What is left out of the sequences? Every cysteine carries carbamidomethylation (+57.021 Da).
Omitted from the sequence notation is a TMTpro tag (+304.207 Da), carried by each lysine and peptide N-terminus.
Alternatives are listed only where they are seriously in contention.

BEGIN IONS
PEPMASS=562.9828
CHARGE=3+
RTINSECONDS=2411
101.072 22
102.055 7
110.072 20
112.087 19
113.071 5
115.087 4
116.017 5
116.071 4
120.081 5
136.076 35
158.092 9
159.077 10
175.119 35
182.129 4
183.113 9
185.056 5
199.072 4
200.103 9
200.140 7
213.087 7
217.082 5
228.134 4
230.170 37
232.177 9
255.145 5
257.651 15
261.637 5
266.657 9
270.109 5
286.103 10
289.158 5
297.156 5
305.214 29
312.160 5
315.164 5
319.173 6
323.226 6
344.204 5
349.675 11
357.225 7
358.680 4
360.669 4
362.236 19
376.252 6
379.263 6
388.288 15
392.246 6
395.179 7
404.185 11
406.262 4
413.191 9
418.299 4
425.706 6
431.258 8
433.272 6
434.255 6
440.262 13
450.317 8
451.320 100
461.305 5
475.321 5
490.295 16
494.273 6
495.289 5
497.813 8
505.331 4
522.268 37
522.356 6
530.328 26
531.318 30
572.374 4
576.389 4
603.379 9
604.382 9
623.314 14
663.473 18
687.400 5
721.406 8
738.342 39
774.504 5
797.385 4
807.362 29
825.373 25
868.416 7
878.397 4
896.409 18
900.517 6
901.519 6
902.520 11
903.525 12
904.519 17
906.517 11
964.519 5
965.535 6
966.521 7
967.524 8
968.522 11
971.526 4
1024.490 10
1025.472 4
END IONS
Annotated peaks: 451.32 [y1 +K], 663.47 [y3 +VL], 362.24 [b1 +G], 522.27 [b2 +C], 623.31 [b3 +T], 738.34 [b4 +D], 825.37 [b5 +S], 896.41 [b6 +A], 774.50 [y4-NH3], 807.36 [b5-H2O], 878.40 [b6-H2O], 494.27 [a2], 868.42 [a6], 101.07 [immonium Q], 305.21 [whole tag]
Match: GCTDSAQVLK
Conf.: near certain, 99%
Formula: C59[13C]14H125N15[15N]4O23S; Monoisotopic mass: 1685.9268 Da; Mass error: -0.1 ppm; Explained intensity: 33%; Bond coverage: 8 of 9; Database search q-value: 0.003; Precursor neutral mass: 1685.927 Da; Peptide ends: one end was not made by the enzyme; Residues whose order the peaks leave open: V8-L9

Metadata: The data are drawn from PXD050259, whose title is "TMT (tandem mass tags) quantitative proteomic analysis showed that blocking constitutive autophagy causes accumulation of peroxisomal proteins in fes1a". Sampled organism(s): Arabidopsis thaliana. The sample: material: seedlings; medium: MS solid medium. Proteins were subjected to digestion with trypsin. MS instrument: Q Exactive HF | fragmentation: HCD.